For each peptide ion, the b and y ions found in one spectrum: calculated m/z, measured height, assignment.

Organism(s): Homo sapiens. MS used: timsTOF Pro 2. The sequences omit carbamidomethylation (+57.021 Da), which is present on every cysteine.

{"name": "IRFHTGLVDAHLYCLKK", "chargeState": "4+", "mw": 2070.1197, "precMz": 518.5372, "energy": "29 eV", "mz_values": [555.806, 356.698, 328.187, 520.288, 1246.661, 462.774, 624.336, 516.787, 417.261, 1110.605, 413.240, 275.208, 554.320, 825.473, 824.470, 711.386, 1039.568, 1032.566], "intensity_values": [100, 89, 82, 70, 60, 57, 57, 52, 46, 33, 30, 29, 29, 23, 14, 13, 13, 11], "ion": ["b10²⁺", "b6²⁺", "b5²⁺", "b9²⁺", "y10", "b8²⁺", "b11²⁺", "y8²⁺", "b3", "b10", "b7²⁺", "y2", "b4", "b7", "y6", "y5", "b9", "y8"]}

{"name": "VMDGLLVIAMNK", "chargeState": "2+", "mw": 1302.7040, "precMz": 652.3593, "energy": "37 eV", "mz_values": [675.386, 392.196, 576.317, 788.470, 1073.602], "intensity_values": [100, 73, 40, 29, 26], "ion": ["y6", "y3", "y5", "y7", "y10"]}

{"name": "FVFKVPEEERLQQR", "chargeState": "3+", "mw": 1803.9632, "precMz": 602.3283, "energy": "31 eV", "mz_values": [592.805, 621.376, 350.714, 706.386, 642.339, 415.236, 522.307, 779.920, 479.757, 829.455, 958.506, 544.320, 1184.602, 829.464], "intensity_values": [100, 38, 31, 27, 24, 22, 16, 16, 14, 10, 8, 4, 3, 3], "ion": ["y9²⁺", "b5", "y5²⁺", "y11²⁺", "y10²⁺", "y6²⁺", "b4", "y12²⁺", "y7²⁺", "y13²⁺", "y7", "y4", "y9", "y6"]}

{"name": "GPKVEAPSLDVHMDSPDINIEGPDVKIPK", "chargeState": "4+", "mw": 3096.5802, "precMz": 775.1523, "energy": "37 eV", "mz_values": [398.750, 1110.054, 679.377, 853.514, 511.287, 699.440, 767.927, 582.325, 382.245, 283.176, 811.443, 340.192, 782.377, 1001.981, 485.345, 944.959, 357.250, 440.250, 491.782, 681.348, 982.557, 888.417, 427.261, 1294.157, 584.413, 994.520, 1230.648, 1209.684, 1003.007, 1095.641, 497.764, 1257.594, 244.166, 1093.589, 879.493, 1166.596, 548.324, 766.409, 796.493, 1123.044], "intensity_values": [100, 50, 49, 42, 38, 37, 37, 35, 32, 31, 31, 30, 30, 29, 28, 27, 27, 26, 26, 26, 26, 25, 24, 16, 15, 15, 14, 14, 13, 13, 13, 12, 12, 8, 6, 6, 6, 6, 6, 6], "ion": ["y7²⁺", "y20²⁺", "b7", "y8", "b5", "y6", "y14²⁺", "b6", "b4", "b3", "y15²⁺", "b7²⁺", "b15²⁺", "b19²⁺", "y4", "b18²⁺", "y3", "b9²⁺", "y9²⁺", "b13²⁺", "y9", "b17²⁺", "y8²⁺", "y24²⁺", "y5", "b10", "b12", "y11", "y18²⁺", "y10", "b10²⁺", "b24²⁺", "y2", "b11", "b9", "y21²⁺", "y10²⁺", "b8", "y7", "b21²⁺"]}

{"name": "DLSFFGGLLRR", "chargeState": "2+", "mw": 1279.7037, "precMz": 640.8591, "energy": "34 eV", "mz_values": [671.431, 667.309, 724.330, 1106.599, 229.118, 818.500, 837.414, 316.150, 610.287, 614.410, 965.568, 444.304, 331.220], "intensity_values": [100, 87, 84, 72, 64, 60, 60, 57, 51, 30, 30, 24, 16], "ion": ["y6", "b6", "b7", "b10", "b2", "y7", "b8", "b3", "b5", "y5", "y8", "y3", "y2"]}

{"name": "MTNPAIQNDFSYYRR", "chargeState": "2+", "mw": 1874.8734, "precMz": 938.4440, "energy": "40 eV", "mz_values": [744.379, 891.447, 1120.517, 628.312, 1361.660, 985.441, 1248.576, 515.228], "intensity_values": [100, 86, 86, 78, 61, 58, 39, 28], "ion": ["y5", "y6", "y8", "b6", "y10", "b9", "y9", "b5"]}

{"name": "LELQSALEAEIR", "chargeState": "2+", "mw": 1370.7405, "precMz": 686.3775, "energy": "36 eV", "mz_values": [730.409, 888.479, 356.218, 801.446, 642.346, 1016.537, 1129.621, 488.283, 484.277, 617.325, 1258.664], "intensity_values": [100, 100, 78, 69, 60, 52, 51, 43, 32, 26, 14], "ion": ["y6", "y8", "b3", "y7", "b6", "y9", "y10", "y4", "b4", "y5", "y11"]}

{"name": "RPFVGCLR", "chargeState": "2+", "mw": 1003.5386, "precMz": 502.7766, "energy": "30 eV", "mz_values": [500.298, 288.203, 717.350, 848.445, 557.319, 505.255, 604.324, 751.392], "intensity_values": [100, 84, 45, 40, 34, 24, 24, 13], "ion": ["b4", "y2", "b6", "y7", "b5", "y4", "y5", "y6"]}